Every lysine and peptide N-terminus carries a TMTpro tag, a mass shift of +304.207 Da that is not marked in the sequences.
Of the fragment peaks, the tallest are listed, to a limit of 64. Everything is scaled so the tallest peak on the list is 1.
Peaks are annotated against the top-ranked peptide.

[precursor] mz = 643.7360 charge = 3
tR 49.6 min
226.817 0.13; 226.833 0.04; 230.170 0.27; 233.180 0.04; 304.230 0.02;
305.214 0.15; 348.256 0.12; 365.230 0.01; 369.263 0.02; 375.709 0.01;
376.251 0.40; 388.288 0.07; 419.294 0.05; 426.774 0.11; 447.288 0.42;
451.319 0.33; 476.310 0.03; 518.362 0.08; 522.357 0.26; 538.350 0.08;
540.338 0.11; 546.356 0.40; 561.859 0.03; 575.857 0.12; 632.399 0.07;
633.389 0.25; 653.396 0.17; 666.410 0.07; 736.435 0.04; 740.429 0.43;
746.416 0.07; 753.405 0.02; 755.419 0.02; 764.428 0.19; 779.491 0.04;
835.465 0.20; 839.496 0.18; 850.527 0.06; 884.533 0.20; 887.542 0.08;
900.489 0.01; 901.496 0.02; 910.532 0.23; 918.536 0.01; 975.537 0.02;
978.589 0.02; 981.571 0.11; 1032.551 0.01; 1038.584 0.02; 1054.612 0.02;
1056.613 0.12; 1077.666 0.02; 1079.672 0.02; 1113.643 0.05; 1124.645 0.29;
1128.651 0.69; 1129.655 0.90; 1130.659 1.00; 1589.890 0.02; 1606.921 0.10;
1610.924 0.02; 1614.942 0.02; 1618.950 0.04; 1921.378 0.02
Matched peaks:
mz,ion
451.319,y1 +K
538.350,y2 +S
666.410,y3 +Q
779.491,y4 +L
850.527,y5 +A
978.589,y6 +Q
1077.666,y7 +V
369.263,b1++ +K
426.774,b2++ +D
476.310,b3++ +V
1079.672,b4 +Q
540.338,b4++
575.857,b5++ +A
632.399,b6++ +L
305.214,whole tag
Suggested sequence: KDVQALQSK - fairly high, 90%
Mods: only the fixed ones
Chemical formula: C67[13C]21H152N16[15N]6O24
Calculated monoisotopic mass: 1928.1876 Da
Precursor error: -0.8 ppm
Explained intensity: 13%
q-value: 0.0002
Protein: Uncharacterized protein (Bd3016, Q6MIX9)
Residues: 116-124
Measured neutral mass: 1928.186 Da
Order not fixed by the main ion series: none
Another precursor seems to contribute: AAVSMAK, 2+, precursor 643.39. Ions: b2 447.288, y2 522.357, b3 546.356, b4 633.389, y3 653.396, y4 740.429, b5 764.428, b6 835.465, y5 839.496, y6 910.532

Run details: The sample is from Bdellovibrio bacteriovorus HD100. Experimental condition: strain: HD100 and K-12 MG1655; material: cell pellet; genotype: wild type; medium: Ca/HEPES buffer. The sample was digested using trypsin. Measurements were performed with Orbitrap Fusion Lumos as the instrument.